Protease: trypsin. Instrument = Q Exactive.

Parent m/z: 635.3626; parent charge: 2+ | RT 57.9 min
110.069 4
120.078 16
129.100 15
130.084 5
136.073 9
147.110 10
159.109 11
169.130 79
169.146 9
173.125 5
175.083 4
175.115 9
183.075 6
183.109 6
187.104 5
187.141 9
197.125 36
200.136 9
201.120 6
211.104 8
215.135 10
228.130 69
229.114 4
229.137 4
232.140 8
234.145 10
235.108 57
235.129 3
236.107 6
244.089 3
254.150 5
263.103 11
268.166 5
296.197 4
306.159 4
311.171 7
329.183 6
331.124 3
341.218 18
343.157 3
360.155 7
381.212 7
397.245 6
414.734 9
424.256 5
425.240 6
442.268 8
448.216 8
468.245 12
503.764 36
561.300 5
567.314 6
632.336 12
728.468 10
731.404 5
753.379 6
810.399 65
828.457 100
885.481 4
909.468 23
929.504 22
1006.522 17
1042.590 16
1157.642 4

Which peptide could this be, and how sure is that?
INLTPVAISEGR
Assignment confidence: 0.99

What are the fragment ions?
232.140  y(2) +GR
448.216  y(4) +SE
561.300  y(5) +I
632.336  y(6) +A
731.404  y(7) +V
828.457  y(8) +P
414.734  y(8)++
929.504  y(9) +T
1042.590  y(10) +L
341.218  b(3) +INL
442.268  b(4) +T
424.256  b(4)-H2O
425.240  b(4)-NH3
268.166  internal PVA
311.171  internal NLT-H2O
329.183  internal NLT